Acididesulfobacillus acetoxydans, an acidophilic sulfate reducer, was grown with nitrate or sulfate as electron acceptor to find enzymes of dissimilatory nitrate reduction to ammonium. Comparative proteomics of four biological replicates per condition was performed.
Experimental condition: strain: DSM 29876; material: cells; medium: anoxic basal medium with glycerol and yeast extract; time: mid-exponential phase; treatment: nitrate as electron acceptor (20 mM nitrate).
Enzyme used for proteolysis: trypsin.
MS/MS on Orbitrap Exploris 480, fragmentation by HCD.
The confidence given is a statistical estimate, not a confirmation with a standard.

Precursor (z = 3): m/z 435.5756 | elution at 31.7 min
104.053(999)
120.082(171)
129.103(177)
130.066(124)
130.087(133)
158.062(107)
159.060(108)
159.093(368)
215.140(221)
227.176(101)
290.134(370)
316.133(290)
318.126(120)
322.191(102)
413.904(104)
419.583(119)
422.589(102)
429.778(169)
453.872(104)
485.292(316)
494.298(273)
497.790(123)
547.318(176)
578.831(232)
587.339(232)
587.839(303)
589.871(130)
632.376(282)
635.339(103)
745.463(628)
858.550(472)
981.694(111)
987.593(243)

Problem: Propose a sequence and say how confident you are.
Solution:
#1 MWEILDRITK, probability 99%

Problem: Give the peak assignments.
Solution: [(104.053, "imm(M)"), (745.463, "y_6"), (858.550, "y_7"), (290.134, "a_2"), (159.093, "imm(W)"), (485.292, "y_8-H2O++"), (587.839, "y_9++ iso1"), (316.133, "internal WE"), (632.376, "y_5"), (494.298, "y_8++"), (987.593, "y_8"), (578.831, "y_9-NH3++"), (587.339, "y_9++"), (215.140, "internal IT"), (129.103, "y_1-H2O"), (429.778, "y_7++"), (130.087, "y_1-NH3"), (318.126, "b_2"), (227.176, "internal IL")]

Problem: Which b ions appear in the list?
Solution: b2.